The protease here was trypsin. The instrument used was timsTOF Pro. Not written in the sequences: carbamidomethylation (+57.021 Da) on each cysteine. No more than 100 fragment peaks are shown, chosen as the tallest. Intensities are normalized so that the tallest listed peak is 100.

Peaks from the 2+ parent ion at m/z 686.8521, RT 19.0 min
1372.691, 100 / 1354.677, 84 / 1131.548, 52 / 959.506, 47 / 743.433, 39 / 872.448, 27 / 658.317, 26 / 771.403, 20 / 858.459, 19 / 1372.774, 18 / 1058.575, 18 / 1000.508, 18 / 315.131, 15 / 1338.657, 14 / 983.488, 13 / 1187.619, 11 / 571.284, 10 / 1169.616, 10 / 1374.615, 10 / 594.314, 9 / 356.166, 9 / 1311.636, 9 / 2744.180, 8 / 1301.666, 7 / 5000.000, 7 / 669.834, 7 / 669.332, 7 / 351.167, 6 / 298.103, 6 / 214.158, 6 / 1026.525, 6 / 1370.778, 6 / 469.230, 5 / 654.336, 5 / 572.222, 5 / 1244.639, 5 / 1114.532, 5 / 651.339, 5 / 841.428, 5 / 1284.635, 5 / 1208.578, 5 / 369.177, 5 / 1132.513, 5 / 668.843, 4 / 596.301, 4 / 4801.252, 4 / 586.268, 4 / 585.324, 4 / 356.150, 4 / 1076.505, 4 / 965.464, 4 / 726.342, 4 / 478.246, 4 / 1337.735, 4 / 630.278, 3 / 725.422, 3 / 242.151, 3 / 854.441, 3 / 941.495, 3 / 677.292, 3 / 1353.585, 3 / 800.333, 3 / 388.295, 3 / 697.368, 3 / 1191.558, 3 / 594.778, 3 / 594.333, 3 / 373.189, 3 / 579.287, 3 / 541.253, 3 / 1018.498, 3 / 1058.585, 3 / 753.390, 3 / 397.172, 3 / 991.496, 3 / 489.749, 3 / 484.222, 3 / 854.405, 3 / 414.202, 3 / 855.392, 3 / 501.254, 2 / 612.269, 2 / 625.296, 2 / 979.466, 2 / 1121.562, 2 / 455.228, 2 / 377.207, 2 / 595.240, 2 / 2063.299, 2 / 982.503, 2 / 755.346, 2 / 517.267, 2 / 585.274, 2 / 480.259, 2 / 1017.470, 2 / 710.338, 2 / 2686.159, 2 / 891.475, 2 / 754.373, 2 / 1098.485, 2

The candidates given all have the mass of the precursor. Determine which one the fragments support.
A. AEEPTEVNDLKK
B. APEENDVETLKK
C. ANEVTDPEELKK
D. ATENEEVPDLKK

The answer is C, ANEVTDPEELKK. Matched b and y ions stand at 4 for A, 4 for B, 14 for C and 4 for D.

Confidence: 0.99
Fragment matches: [(298.103, "b3-NH3"), (315.131, "b3"), (388.295, "y3"), (397.172, "b4-NH3"), (414.202, "b4"), (469.230, "int PEEL"), (480.259, "y8++"), (594.314, "y10++"), (612.269, "b6-H2O"), (630.278, "b6"), (651.339, "y11++"), (725.422, "y6-H2O"), (743.433, "y6"), (841.428, "y7-NH3"), (858.459, "y7"), (941.495, "y8-H2O"), (959.506, "y8"), (1058.575, "y9"), (1098.485, "b10"), (1169.616, "y10-H2O"), (1187.619, "y10"), (1208.578, "b11-H2O"), (1284.635, "y11-NH3"), (1301.666, "y11")]